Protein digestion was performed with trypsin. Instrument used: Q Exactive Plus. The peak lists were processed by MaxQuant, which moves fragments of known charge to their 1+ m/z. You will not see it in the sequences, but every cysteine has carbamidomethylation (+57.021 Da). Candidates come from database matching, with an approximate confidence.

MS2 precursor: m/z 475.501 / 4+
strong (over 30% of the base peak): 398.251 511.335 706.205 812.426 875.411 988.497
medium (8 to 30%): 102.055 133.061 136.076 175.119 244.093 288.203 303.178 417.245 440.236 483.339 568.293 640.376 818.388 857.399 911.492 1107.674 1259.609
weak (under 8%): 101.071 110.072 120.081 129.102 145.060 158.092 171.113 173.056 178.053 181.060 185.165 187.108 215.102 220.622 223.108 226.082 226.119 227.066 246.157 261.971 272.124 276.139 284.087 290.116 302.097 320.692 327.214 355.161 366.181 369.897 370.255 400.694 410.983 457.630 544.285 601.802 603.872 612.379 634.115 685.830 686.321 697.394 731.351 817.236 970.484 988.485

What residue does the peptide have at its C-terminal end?
That is arginine (R).

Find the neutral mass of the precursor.
Mass (neutral) 1897.975 Da, computed as (m/z − 1.00728) × 4.

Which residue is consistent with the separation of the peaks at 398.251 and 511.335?
Measured gap 113.084 versus residue mass 113.084: a match to leucine or isoleucine (L/I).

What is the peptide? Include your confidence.
RVAALEGDVLGSYQHGAR 0.99

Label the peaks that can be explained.
101.07,immonium Q
102.06,immonium E
110.07,immonium H
136.08,immonium Y
145.06,internal-GS
158.09,y1-NH3
171.11,internal-VA
173.06,internal-GD
175.12,y1
187.11,internal-DV-CO
215.10,internal-DV
220.62,y4²⁺
246.16,y2
272.12,internal-GDV
276.14,y5-NH3²⁺
284.09,internal-EGD-H2O
302.10,internal-EGD
303.18,y3
320.69,b6²⁺
327.21,b3
366.18,y6²⁺
370.26,a4
398.25,b4
400.69,y7-H2O²⁺
440.24,y4
483.34,a5
511.34,b5
544.29,y10²⁺
568.29,y5
601.80,y11²⁺
612.38,a6
640.38,b6
685.83,y13-H2O²⁺
686.32,y13-NH3²⁺
697.39,b7
731.35,y6
812.43,b8
818.39,y7
857.40,y8-H2O
875.41,y8
911.49,b9
970.48,y9-H2O
988.50,y9
1259.61,y12